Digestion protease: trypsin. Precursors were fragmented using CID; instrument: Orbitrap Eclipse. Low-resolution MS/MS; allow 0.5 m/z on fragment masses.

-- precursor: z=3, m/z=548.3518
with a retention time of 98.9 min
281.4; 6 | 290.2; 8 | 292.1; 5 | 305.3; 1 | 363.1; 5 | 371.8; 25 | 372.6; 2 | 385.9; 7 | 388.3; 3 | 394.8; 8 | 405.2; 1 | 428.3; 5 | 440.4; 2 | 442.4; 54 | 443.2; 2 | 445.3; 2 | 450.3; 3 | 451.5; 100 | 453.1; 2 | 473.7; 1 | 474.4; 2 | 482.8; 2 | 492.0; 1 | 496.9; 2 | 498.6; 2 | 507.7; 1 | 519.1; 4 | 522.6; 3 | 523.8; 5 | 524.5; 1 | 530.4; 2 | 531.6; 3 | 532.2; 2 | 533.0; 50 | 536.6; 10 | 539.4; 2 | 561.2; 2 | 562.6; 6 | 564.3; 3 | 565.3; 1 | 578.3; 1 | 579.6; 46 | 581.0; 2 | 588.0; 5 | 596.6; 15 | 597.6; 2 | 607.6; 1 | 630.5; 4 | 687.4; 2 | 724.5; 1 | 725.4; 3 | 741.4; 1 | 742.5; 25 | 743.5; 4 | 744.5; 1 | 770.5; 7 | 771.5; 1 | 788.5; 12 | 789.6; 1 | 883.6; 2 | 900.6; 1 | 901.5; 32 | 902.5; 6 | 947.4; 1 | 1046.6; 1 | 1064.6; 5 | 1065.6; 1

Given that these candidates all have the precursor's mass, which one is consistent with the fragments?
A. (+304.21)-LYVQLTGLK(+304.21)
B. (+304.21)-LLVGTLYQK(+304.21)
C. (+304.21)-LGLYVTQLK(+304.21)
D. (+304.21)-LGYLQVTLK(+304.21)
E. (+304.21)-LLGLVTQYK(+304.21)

B. Matched b and y ions stand at 5 for A, 13 for B, 3 for C, 2 for D and 6 for E.

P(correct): 99%
Peaks accounted for: 290.2 is y2++, 371.8 is y3++, 385.9 is b5-H2O++, 394.8 is b5++, 428.3 is y4++, 442.4 is b6-H2O++, 451.5 is y1 or b6++, 531.6 is b2, 533.0 is b7++, 579.6 is y2, 588.0 is b8-H2O++, 596.6 is b8++, 630.5 is b3, 725.4 is y3-NH3, 742.5 is y3, 743.5 is y3 13C, 770.5 is b5-H2O, 771.5 is b5-H2O 13C, 788.5 is b5, 789.6 is b5 13C, 883.6 is b6-H2O, 901.5 is b6, 902.5 is b6 13C, 1064.6 is b7, 1065.6 is b7 13C